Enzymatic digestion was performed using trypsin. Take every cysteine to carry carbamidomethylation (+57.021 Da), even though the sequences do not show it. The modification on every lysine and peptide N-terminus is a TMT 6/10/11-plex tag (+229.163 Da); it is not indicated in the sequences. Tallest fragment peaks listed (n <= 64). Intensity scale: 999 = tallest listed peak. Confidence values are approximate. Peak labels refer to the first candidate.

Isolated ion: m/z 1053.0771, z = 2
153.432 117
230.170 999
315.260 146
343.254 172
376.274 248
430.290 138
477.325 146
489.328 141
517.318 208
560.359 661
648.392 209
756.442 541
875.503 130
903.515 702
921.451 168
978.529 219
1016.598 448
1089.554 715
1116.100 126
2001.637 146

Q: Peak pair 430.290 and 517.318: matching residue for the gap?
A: A residue mass of 87.032, that of serine (S), matches the observed gap of 87.028.

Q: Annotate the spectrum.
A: 376.274 (y1+) | 560.359 (y3+) | 921.451 (y6+) | 1089.554 (y8+) | 343.254 (b1+) | 430.290 (b2+) | 517.318 (b3+) | 756.442 (b6+) | 903.515 (b7+) | 1016.598 (b8+) | 315.260 (a1+) | 489.328 (a3+) | 230.170 (intact tag)

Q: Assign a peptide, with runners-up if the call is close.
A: LSSPAAFLPACNSPSK (confident)

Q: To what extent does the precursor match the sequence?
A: The calculated m/z comes out at 1053.0769, for an error of +0.2 ppm.

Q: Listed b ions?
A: b1, b2, b3, b6, b7 and b8.